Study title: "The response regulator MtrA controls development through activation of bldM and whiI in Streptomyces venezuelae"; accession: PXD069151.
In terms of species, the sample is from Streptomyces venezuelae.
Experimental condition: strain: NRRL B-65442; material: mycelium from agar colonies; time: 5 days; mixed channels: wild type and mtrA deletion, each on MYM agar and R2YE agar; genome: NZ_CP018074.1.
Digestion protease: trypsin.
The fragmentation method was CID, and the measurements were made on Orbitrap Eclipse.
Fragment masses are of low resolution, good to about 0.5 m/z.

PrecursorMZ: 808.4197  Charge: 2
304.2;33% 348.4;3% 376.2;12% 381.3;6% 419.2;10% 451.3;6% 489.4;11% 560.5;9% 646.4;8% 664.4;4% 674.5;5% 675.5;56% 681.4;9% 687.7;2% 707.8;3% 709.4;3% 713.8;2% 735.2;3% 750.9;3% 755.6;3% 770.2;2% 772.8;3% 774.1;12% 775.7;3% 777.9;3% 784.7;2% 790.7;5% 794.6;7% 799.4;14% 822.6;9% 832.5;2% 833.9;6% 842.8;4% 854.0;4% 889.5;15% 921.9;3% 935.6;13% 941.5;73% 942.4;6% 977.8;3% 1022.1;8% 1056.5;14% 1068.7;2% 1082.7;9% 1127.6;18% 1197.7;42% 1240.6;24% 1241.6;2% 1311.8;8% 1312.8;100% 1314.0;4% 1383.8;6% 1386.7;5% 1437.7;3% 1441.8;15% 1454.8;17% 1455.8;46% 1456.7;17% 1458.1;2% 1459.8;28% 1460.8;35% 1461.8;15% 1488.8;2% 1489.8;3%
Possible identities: {"(tmtpro)-ALADFLFDDER": "99%"}
Mods: a TMTpro tag on the N-terminus | Chemical formula: C67[13C]7H111N15[15N]2O23 | Precursor mass error: +2.1 ppm | Bonds covered: 10 of 10 | Stretches of unproven order: none
Annotation:
1312.8 b9
941.5 y7
675.5 b4
1197.7 b8
304.2 y2
1240.6 y10
1127.6 y9
1441.8 b10
1056.5 y8
799.4 precursor-H2O++
935.6 b6
376.2 b1
489.4 b2
419.2 y3
560.5 b3
681.4 y5
822.6 b5
1082.7 b7
942.4 y7 isotope
664.4 y5-NH3
1314.0 b9 isotope
348.4 a1
1241.6 y10 isotope